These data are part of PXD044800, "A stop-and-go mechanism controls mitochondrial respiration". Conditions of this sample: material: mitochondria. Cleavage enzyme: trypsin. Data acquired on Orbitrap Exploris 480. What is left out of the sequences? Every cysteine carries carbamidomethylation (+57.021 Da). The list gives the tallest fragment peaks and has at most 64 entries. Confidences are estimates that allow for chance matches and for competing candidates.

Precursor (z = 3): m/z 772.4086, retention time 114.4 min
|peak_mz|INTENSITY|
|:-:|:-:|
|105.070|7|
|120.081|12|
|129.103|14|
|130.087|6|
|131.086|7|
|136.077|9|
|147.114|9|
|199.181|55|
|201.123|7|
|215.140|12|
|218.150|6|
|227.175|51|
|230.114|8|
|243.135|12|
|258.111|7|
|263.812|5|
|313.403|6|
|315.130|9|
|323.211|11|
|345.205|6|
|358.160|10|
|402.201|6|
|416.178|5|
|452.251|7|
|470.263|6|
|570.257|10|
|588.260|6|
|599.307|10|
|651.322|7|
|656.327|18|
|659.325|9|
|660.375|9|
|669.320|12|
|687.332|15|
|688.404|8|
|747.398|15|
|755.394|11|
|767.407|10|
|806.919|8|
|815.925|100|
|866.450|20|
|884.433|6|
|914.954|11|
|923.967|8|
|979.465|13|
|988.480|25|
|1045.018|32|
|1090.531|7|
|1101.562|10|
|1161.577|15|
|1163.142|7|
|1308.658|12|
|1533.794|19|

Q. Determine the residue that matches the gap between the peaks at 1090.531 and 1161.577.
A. The spacing of 71.046 matches alanine (A), whose residue mass is 71.037.

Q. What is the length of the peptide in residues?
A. The peptide has 21 residues.

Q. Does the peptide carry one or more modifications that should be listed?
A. Modifications to report: none.

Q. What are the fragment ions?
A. 147.114 is y1 | 218.150 is y2 | 660.375 is y6 | 747.398 is y7 | 1090.531 is y10 | 1161.577 is y11 | 1308.658 is y12 | 1533.794 is y14 | 767.407 is y14^2 | 815.925 is y15^2 | 866.450 is y16^2 | 923.967 is y17^2 | 988.480 is y18^2 | 659.325 is y18^3 | 1045.018 is y19^2 | 1101.562 is y20^2 | 227.175 is b2 | 129.103 is y1-H2O | 130.087 is y1-NH3 | 201.123 is y2-NH3 | 806.919 is y15-H2O^2 | 914.954 is y17-H2O^2 | 979.465 is y18-H2O^2 | 199.181 is a2 | 215.140 is internal LE-CO | 243.135 is internal LE | 323.211 is internal PPK | 358.160 is internal LED | 402.201 is internal LSNS | 120.081 is F immonium

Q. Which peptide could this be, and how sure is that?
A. ILLEDTPPKFADDLSNSQLAK - 99%